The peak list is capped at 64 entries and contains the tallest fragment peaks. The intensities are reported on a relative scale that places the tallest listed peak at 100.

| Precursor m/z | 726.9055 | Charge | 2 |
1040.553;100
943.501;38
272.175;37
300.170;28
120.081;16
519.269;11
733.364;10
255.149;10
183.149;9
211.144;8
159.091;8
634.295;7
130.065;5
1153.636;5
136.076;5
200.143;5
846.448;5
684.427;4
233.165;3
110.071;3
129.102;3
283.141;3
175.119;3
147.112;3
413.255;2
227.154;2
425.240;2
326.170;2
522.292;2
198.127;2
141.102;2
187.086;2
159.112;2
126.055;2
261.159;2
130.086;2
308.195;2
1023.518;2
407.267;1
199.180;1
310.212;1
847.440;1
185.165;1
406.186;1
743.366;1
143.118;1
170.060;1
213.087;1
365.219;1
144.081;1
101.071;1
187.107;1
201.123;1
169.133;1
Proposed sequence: WLLPPLVDLC[+57.0215]AR
Confidence: very high
Mods: carbamidomethylation on C10; Monoisotopic mass: 1451.7959 Da; Intensity explained: 75%; Cleavages seen: 9 of 11; Residues the ladder does not order: W1-L2, C10-A11
Peak assignments: W immonium at 159.091, y1 at 175.119, int LP-CO at 183.149, int LP at 211.144, a2 at 272.175, b2 at 300.170, int LPP at 308.195, int PLV at 310.212, y3 at 406.186, int PPLV at 407.267, b3 at 413.255, int PLVD at 425.240, y4 at 519.269, int PPLVD at 522.292, y5 at 634.295, y6 at 733.364, y7 at 846.448, y8 at 943.501, y9-NH3 at 1023.518, y9 at 1040.553, y10 at 1153.636

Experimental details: The digesting enzyme was trypsin. Analysis was carried out on Q Exactive. The software merged each recognised isotope cluster into one peak at charge 1.